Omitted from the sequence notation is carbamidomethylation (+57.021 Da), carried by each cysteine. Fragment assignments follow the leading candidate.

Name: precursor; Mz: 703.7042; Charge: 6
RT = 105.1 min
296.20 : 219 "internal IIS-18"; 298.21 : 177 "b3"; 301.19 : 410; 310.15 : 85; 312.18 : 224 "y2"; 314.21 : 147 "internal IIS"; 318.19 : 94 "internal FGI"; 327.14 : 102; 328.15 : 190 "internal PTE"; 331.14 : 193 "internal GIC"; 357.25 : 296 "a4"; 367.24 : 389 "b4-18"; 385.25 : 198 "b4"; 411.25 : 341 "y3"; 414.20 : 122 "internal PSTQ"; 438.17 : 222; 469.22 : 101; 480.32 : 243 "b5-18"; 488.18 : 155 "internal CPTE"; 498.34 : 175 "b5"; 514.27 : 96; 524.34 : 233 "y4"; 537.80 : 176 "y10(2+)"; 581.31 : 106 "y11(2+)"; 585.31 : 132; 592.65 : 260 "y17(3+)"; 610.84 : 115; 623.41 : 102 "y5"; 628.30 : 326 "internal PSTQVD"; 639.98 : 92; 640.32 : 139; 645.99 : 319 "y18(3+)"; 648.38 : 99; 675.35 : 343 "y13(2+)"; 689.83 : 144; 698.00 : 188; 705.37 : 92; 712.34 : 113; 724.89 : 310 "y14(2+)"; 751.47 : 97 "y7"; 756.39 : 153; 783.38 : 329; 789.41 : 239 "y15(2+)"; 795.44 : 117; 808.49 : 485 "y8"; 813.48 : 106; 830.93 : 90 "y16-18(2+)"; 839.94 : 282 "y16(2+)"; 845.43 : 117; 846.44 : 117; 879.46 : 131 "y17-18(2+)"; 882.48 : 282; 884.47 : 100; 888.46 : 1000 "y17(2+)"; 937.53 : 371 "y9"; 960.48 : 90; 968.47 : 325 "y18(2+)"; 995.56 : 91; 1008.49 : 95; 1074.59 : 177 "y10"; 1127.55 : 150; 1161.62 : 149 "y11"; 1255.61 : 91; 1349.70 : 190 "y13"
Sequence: AIISLLQNEQKPSTQVDVFGICPTEVSTSHEGGAVIVHR, probability 90%
Modified residues: only the fixed ones
Calculated mass: 4216.1587 Da
Precursor error: +5.4 ppm

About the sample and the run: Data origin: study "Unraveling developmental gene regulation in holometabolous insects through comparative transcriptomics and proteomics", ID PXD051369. The sample was sourced from Bombyx mori. For digestion, trypsin was used. Measured on Orbitrap Exploris 480 (HCD).